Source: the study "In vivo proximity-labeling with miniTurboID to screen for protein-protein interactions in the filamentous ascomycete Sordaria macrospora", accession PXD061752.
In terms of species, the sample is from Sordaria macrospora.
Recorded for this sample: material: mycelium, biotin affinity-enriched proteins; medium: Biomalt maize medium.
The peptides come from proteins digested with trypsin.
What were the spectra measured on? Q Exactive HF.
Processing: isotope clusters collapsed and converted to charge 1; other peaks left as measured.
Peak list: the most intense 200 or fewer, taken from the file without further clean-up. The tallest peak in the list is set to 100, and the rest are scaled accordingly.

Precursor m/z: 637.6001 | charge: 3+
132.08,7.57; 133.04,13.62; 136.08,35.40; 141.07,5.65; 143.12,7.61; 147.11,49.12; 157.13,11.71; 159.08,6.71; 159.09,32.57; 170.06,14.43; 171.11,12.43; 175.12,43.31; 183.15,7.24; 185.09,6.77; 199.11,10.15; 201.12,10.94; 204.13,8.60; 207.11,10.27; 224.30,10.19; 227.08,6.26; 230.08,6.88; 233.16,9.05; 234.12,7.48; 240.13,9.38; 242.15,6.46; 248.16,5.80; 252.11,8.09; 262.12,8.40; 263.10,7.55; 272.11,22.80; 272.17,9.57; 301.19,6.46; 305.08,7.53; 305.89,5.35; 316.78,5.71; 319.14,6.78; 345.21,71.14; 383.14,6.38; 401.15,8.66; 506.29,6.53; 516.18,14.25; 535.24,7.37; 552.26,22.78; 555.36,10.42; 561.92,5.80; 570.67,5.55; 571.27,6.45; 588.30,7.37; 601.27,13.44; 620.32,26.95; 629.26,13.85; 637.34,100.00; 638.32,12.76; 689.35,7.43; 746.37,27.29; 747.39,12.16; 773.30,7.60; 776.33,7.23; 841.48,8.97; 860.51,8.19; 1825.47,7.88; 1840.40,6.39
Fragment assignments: 147.11 y1, 248.16 y2, 345.21 y3, 588.30 y5, 689.35 y6, 746.37 y7, 272.11 b2, 401.15 b3, 516.18 b4, 629.26 b5, 776.33 b6, 571.27 y5-NH3, 383.14 b3-H2O, 601.27 a5, 133.04 imm C(cam)
First choice: C[Pyro-carbamidomethyl]KEDIFDNC[Carbamidomethyl]GTQDPTK, more likely than not, 75%
Precursor neutral mass: 1909.778 Da